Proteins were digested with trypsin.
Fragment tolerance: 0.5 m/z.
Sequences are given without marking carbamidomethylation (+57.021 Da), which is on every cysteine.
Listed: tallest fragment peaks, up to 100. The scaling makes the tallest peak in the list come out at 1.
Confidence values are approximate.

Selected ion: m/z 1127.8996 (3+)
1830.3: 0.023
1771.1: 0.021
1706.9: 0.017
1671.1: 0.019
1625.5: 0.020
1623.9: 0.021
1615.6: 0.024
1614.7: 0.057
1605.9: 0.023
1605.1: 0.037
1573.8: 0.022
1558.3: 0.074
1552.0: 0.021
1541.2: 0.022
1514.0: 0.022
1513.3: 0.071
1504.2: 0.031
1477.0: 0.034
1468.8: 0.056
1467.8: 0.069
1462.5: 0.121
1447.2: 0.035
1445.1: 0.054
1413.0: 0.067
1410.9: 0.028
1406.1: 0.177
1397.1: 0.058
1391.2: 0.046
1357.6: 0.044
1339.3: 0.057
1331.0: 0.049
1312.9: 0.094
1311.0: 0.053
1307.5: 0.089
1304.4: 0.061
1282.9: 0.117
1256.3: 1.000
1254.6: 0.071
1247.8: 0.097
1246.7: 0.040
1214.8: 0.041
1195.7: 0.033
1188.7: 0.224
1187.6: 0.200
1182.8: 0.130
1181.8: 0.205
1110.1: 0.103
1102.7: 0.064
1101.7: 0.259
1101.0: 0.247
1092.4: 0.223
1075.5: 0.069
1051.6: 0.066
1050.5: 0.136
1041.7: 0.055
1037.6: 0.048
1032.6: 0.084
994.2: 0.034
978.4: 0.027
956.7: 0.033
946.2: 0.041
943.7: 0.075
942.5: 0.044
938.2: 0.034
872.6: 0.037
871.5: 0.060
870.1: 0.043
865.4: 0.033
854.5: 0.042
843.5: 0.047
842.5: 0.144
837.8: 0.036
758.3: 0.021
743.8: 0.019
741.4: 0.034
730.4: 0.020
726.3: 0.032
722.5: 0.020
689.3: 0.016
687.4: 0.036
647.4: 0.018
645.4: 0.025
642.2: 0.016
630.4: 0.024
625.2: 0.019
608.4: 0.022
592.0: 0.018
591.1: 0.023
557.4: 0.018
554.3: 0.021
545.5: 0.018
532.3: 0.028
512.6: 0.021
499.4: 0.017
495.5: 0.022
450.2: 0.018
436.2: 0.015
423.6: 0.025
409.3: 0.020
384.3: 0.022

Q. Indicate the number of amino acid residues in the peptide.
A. It has 29 residues.

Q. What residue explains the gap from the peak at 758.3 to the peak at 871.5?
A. The spacing comes out at 113.2. That corresponds to leucine or isoleucine (L/I), residue mass 113.1.

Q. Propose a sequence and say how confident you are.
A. DNQTIDAIPVR(+10)NEM(ox)YQGQTPQSFNINLLK(+8)
Certainty: 0.98

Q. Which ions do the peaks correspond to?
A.
- y4+, 495.5
- b5-H2O+, 554.3
- y5+, 608.4
- b6+, 687.4
- y6+, 722.5
- b7-NH3+, 741.4
- b7+, 758.3
- b8-NH3+, 854.5
- b8+, 871.5
- b8+ iso1, 872.6
- y8+, 956.7
- b18++ or b10-NH3+, 1050.5
- b19++, 1101.0
- y10+, 1181.8
- y10+ iso1, 1182.8
- y21++, 1256.3
- y11+, 1282.9
- y22++, 1312.9
- y24++, 1406.1
- y12+, 1410.9
- y25++, 1462.5
- y13+, 1467.8
- y13+ iso1, 1468.8
- b13+, 1477.0
- b14+, 1623.9

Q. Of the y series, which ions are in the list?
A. y4, y5, y6, y8, y10, y11, y12, y13, y21, y22, y24 and y25.

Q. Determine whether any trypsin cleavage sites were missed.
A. No, none.

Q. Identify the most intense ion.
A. The identity of the m/z 1256.3 peak is y21++: the last 21 residues (PVRNEMYQGQTPQSFNINLLK), charge 2+.